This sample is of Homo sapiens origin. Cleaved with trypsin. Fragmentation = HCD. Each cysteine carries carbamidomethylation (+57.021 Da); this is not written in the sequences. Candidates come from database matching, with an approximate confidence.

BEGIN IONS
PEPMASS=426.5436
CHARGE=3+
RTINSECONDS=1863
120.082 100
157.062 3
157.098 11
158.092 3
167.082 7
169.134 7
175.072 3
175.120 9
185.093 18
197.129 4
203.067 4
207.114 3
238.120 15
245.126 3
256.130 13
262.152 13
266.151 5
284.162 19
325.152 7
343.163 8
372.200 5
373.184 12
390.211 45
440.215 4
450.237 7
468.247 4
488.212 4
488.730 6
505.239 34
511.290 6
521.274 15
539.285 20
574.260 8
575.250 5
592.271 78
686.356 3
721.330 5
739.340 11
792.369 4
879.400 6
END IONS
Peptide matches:
* SPVPSAFSDQSR (confidence 99%)
Modified residues: none
Calculated monoisotopic mass: 1276.6048 Da
Mass error: +3.3 ppm
Bonds covered: 9 of 11
Source protein: Serine/arginine repetitive matrix protein 2 (SRRM2, Q9UQ35)
Location: 2449-2460
Protein's organism: Homo sapiens
Measured neutral mass: 1276.609 Da
Residues the ladder does not order: S1-P2, P4-S5
Fragment assignments: {"175.120": "y1", "262.152": "y2", "390.211": "y3", "505.239": "y4", "592.271": "y5", "739.340": "y6", "185.093": "b2", "284.162": "b3", "468.247": "b5", "539.285": "b6", "686.356": "b7", "158.092": "y1-NH3", "245.126": "y2-NH3", "372.200": "y3-H2O", "373.184": "y3-NH3", "488.212": "y4-NH3", "574.260": "y5-H2O", "575.250": "y5-NH3", "721.330": "y6-H2O", "792.369": "y7-H2O", "879.400": "y8-H2O", "488.730": "y9-H2O²⁺", "167.082": "b2-H2O", "266.151": "b3-H2O", "450.237": "b5-H2O", "521.274": "b6-H2O", "157.098": "a2", "511.290": "a6", "169.134": "internal PV-CO", "175.072": "internal SD-CO", "197.129": "internal PV", "203.067": "internal SD", "238.120": "internal PSA-H2O", "256.130": "internal PSA", "120.082": "immonium F"}